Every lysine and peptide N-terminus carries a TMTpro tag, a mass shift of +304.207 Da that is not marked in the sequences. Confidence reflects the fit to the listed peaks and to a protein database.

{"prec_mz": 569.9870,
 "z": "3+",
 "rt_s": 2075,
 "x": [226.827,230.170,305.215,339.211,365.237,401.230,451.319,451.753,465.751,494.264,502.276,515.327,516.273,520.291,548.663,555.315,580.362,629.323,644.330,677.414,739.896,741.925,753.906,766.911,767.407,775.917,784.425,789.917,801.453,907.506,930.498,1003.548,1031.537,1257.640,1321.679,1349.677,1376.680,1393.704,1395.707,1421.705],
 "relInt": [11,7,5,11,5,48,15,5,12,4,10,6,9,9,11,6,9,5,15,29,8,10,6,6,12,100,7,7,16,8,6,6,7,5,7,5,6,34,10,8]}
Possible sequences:
* RAPGDETPEK 98%
Formula: C61[13C]14H124N16[15N]4O24 | Calculated mass: 1706.9448 Da | Precursor error: -3.3 ppm | Bonds covered: 5 of 9 | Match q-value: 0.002 | Order not fixed by the main ion series: R1-D5
Fragment matches: 401.23 (b5++), 677.41 (y3+), 801.45 (b5+), 451.32 (y1+), 465.75 (b6++), 339.21 (y3++), 580.36 (y2+), 516.27 (b7++), 907.51 (y5+), 1031.54 (b7+), 784.43 (b5-NH3+), 930.50 (b6+), 515.33 (b2-NH3+), 1003.55 (a7+), 1257.64 (b9+), 629.32 (b9++), 305.22 (whole tag)

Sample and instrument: For digestion, trypsin was used. The peptides were measured on Orbitrap Fusion Lumos.